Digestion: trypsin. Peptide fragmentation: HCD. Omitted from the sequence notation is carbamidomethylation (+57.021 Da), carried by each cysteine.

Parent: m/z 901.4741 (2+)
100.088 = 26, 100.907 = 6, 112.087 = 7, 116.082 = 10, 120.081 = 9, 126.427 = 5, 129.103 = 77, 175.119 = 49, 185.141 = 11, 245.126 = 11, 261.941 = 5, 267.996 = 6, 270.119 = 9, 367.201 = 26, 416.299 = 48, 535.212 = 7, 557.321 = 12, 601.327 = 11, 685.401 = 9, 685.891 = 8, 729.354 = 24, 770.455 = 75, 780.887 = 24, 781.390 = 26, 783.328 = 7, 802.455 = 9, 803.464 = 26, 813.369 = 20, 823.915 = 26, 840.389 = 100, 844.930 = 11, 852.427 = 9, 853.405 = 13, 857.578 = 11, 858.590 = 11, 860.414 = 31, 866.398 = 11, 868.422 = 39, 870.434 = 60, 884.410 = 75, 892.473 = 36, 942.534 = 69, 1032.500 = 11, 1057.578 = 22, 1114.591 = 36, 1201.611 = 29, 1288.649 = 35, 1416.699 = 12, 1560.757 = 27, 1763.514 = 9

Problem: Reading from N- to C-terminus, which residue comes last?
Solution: Arginine, symbol R.

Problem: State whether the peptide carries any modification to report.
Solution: No, none.

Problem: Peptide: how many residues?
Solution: 19 residues.

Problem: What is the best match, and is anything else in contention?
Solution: LKGSGASSGDTAPAADKLR [99%]

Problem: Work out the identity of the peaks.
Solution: 770.455 y7 | 942.534 y9 | 175.119 y1 | 416.299 y3 | 892.473 precursor-18(2+) | 1114.591 y11 | 1288.649 y13 | 860.414 b10 | 1201.611 y12 | 1560.757 y17 | 781.390 y17(2+)+i | 780.887 y17(2+) | 1057.578 y10 | 1416.699 y15 | 601.327 b7 | 844.930 y18(2+) | 1032.500 b12 | 112.087 imm(R-17)